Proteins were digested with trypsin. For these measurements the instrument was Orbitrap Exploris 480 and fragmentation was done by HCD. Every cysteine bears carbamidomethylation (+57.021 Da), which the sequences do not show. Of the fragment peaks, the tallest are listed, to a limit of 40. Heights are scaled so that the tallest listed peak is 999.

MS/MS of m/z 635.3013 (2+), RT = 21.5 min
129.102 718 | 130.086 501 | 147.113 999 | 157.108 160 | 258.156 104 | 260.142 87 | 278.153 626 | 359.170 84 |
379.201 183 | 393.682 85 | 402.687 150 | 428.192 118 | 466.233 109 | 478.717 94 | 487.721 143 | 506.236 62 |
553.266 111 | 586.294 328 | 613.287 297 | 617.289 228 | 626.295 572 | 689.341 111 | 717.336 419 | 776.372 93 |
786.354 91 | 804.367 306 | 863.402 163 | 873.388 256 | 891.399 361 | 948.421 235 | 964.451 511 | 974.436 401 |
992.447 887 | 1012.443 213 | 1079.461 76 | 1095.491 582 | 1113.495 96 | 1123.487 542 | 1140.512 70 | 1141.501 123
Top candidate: RTPSSGMSSTMK (secure, 99%)
Chemical formula: C49H88N16O19S2
Calculated mass: 1268.5853 Da
Precursor error: +2.2 ppm
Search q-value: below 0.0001
Neutral mass: 1268.588 Da
Annotated peaks:
129.102	y1-H2O
130.086	y1-NH3
147.113	y1
258.156	b2
260.142	y2-H2O
278.153	y2
359.170	b7(2+)
379.201	y3
393.682	b8-H2O(2+)
402.687	b8(2+)
466.233	y4
487.721	b10-H2O(2+)
553.266	y5
586.294	b6
626.295	prec-H2O(2+)
689.341	a7
717.336	b7
776.372	a8
786.354	b8-H2O
804.367	b8
863.402	a9
873.388	b9-H2O
891.399	b9
964.451	a10
974.436	b10-H2O
992.447	b10
1012.443	y10
1095.491	a11
1113.495	y11
1123.487	b11